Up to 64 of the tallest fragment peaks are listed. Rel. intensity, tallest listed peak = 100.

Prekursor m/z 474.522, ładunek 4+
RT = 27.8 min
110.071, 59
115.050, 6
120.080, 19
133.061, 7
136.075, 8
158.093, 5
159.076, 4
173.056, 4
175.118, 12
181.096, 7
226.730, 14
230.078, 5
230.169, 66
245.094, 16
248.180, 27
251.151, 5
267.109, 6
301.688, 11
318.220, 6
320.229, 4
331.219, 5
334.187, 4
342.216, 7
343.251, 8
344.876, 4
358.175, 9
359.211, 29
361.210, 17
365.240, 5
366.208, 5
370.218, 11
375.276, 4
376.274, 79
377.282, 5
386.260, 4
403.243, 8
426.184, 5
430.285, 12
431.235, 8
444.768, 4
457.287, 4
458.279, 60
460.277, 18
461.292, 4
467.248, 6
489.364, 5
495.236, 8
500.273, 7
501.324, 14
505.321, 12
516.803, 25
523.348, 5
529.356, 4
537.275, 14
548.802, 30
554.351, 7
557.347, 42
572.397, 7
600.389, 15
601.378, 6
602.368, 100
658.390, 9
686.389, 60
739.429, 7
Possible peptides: {"(tmt)-EVVELPM(ox)LHPEK(tmt)": "99%"}
Modifications: a TMT 6/10/11-plex tag on the N-terminus, oxidation on M7 and a TMT 6/10/11-plex tag on K12
Theoretical neutral mass: 1894.0640 Da
Explained intensity: 70%
Order not fixed by the main ion series: M7-L8
Peak assignments:
y3: 602.368
y1: 376.274
whole tag: 230.169
b2: 458.279
b4: 686.389
imm H: 110.071
b3: 557.347
y7(2+): 548.802
b1: 359.211
y7-CH4SO(2+): 516.803
y4-H2O(2+): 361.210
PM(ox) internal: 245.094
a2: 430.285
y2: 505.321
y3(2+): 301.688
y4(2+): 370.218
a4: 658.390
LPM(ox) internal: 358.175
PM(ox)LH internal: 495.236
y4: 739.429
y6(2+): 500.273
y1+i: 377.282
a1: 331.219
LH internal: 251.151
y7(3+): 366.208
a3: 529.356

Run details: This sample is of Arabidopsis thaliana origin. Experimental condition: material: whole seedlings. Enzymatic digestion was performed using trypsin. The peptide ions were fragmented by HCD; the mass spectrometer was Q Exactive.